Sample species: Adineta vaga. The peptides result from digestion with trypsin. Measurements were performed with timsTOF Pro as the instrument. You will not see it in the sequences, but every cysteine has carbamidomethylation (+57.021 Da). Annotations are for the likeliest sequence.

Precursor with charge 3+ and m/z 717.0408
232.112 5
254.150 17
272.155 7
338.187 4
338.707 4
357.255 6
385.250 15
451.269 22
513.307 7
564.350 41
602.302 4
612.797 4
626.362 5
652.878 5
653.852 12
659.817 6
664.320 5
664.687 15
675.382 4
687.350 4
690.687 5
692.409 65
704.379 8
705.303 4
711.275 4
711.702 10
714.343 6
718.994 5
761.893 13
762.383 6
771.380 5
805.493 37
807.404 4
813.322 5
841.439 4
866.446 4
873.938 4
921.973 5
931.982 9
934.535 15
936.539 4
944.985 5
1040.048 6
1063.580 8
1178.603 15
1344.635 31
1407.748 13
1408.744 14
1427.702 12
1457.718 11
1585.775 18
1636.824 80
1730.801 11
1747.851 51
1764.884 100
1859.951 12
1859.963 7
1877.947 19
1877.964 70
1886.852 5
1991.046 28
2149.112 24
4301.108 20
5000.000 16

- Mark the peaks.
  y2+ +YR: 338.187
y3+ +L: 451.269
y4+ +I: 564.350
y5+ +Q: 692.409
y6+ +L: 805.493
y7+ +E: 934.535
y8+ +E: 1063.580
y9+ +D: 1178.603
y10++ +K: 653.852
y11+ +T: 1407.748
y11++: 704.379
y12++ +D: 761.893
y13+ +N: 1636.824
y14+ +Q: 1764.884
y15+ +L: 1877.964
y16+ +L: 1991.046
b4+: 385.250
b5+ +Q: 513.307
b12+: 1344.635
b13+ +L: 1457.718
b14+ +Q: 1585.775
y5-NH3+: 675.382
y14-NH3+: 1747.851
y14-H2O++: 873.938
y15-H2O+: 1859.951
b3-H2O+: 254.150
precursor+: 2149.112
y11+ M+1: 1408.744

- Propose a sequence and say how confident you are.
  ASLLQNDTKDEELQILYR
Match confidence: almost certain

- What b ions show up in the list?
  b4, b5, b12, b13 and b14.

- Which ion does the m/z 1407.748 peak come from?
  m/z 1407.748 represents y11+, namely the last 11 residues (TKDEELQILYR), charge 1+.

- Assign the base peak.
  Identity of m/z 1764.884: y14+ - the last 14 residues (QNDTKDEELQILYR), charge 1+.